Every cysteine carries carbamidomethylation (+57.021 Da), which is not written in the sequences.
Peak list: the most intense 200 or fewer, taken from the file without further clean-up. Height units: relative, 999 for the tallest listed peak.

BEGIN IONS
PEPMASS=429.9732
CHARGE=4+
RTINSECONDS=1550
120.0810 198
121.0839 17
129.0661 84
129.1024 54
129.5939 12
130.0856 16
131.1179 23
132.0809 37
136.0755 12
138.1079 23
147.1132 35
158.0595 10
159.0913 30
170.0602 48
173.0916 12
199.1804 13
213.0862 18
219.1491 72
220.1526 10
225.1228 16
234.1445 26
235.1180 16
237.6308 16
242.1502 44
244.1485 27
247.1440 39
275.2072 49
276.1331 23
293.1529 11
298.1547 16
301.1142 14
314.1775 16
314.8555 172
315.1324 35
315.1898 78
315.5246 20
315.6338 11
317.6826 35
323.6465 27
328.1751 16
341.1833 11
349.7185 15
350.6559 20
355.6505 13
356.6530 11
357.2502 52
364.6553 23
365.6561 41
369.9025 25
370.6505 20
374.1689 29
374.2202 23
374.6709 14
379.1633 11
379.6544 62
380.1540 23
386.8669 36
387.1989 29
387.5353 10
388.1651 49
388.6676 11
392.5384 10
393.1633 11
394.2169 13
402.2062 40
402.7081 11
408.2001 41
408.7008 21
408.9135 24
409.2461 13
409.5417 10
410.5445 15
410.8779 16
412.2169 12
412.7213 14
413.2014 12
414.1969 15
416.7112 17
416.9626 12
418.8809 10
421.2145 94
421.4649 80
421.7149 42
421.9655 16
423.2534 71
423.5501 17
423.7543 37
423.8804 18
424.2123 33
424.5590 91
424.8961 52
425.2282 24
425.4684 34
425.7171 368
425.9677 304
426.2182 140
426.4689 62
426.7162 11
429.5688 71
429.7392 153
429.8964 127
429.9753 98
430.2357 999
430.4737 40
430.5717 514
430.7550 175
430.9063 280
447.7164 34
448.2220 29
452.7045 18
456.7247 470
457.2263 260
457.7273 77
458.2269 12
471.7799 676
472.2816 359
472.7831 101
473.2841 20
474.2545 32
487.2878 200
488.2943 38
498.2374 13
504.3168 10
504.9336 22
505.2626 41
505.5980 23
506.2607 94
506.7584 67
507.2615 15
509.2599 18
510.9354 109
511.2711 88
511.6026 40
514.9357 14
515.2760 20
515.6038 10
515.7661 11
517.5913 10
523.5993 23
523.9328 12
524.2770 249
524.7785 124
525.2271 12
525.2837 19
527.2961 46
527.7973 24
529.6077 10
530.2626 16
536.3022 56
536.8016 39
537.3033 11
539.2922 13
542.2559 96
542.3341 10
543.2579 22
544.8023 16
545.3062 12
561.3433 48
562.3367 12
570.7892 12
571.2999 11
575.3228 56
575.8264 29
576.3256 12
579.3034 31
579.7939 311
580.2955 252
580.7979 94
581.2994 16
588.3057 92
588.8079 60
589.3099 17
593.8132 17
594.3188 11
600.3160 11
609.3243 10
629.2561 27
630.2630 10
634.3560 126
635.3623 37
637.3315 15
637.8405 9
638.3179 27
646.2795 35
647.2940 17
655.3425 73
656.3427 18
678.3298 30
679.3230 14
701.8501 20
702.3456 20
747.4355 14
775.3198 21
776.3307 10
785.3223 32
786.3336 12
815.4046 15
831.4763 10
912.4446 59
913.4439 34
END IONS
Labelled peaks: 147.11 = y1, 542.33 = y5, 349.72 = y6++, 423.25 = y7++, 471.78 = y8++, 314.86 = y8+++, 536.30 = y9++, 593.81 = y10++, 637.33 = y11++, 701.85 = y12++, 510.94 = y13+++, 646.28 = b5, 323.65 = b5++, 775.32 = b6, 388.17 = b6++, 129.10 = y1-H2O, 130.09 = y1-NH3, 527.30 = y9-H2O++, 298.15 = b2-NH3, 629.26 = b5-NH3, 315.13 = b5-NH3++, 379.16 = b6-H2O++, 379.65 = b6-NH3++, 425.47 = precursor-H2O++++, 425.72 = precursor-NH3++++, 429.98 = precursor++++, 374.17 = internal EPF, 120.08 = F immonium, 159.09 = W immonium, 121.08 = F immonium M+1, 315.19 = y8+++ M+1, 315.52 = y8+++ M+2, 315.63 = b5-NH3++ M+1, 380.15 = b6-NH3++ M+1, 388.67 = b6++ M+1, 423.75 = y7++ M+1, 425.97 = precursor-NH3++++ M+1, 426.22 = precursor-NH3++++ M+2, 426.47 = precursor-NH3++++ M+3, 472.28 = y8++ M+1, 472.78 = y8++ M+2, 473.28 = y8++ M+3, 511.27 = y13+++ M+1, 511.60 = y13+++ M+2, 527.80 = y9-H2O++ M+1, 536.80 = y9++ M+1, 537.30 = y9++ M+2, 594.32 = y10++ M+1, 630.26 = b5-NH3 M+1, 702.35 = y12++ M+1
Peptide call: WKESDEPFRPVQAK
Confidence in the match: 99%
Could also be: none
Modified residues: none
Chemical formula: C78H117N21O23
Monoisotopic mass: 1715.8631 Da
Share of listed intensity explained: 32%
Residues the ladder does not order: P10-A13

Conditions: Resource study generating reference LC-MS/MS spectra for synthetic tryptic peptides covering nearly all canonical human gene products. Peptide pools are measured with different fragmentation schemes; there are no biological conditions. Sample conditions: run type: standard. Peptide fragmentation: HCD. The peptides are synthetic standards.